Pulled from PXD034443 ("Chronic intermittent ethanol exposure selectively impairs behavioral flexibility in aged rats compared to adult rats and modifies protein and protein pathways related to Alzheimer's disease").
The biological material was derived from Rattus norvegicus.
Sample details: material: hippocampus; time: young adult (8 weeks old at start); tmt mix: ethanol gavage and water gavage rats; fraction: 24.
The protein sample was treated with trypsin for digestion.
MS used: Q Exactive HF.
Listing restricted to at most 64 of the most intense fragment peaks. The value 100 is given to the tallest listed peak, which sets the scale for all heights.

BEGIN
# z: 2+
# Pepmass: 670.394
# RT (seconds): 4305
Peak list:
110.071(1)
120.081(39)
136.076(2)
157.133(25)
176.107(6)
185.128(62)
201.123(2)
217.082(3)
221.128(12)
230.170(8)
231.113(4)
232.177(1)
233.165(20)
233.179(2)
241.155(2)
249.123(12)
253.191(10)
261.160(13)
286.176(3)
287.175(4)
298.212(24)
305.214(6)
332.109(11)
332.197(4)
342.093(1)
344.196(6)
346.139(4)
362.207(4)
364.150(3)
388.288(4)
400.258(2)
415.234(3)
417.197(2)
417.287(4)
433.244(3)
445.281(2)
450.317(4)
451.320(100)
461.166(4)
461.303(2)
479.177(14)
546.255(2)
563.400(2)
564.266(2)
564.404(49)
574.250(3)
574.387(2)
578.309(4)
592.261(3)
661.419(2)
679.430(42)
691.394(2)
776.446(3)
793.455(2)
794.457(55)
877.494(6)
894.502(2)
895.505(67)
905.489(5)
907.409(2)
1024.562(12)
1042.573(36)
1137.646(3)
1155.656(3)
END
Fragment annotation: 451.32 is y1+; 564.40 is y2+; 679.43 is y3+; 794.46 is y4+; 895.51 is y5+; 1042.57 is y6+; 1155.66 is y7+; 185.13 is b2+; 298.21 is b3+; 445.28 is b4+; 661.42 is y3-H2O+; 776.45 is y4-H2O+; 877.49 is y5-H2O+; 1024.56 is y6-H2O+; 1137.65 is y7-H2O+; 157.13 is a2+; 417.29 is a4+; 217.08 is int(TD); 221.13 is int(FT-CO); 231.11 is int(FT-H2O); 233.17 is int(IF-CO); 249.12 is int(FT); 261.16 is int(IF); 332.11 is int(TDD); 332.20 is int(AIF); 344.20 is int(IFT-H2O); 346.14 is int(FTD-H2O); 362.21 is int(IFT); 364.15 is int(FTD); 433.24 is int(AIFT); 479.18 is int(FTDD); 120.08 is imm(F); 305.21 is intact tag
Likeliest peptide: LAIFTDDIK[+304.2071] - confident, 99%
Modifications: a TMTpro tag on K9
Molecular formula: C56[13C]7H103N11[15N]2O18
Calculated monoisotopic mass: 1338.7720 Da
Matched intensity: 87%
Protein's organism: Rattus norvegicus
Order not fixed by the main ion series: L1-A2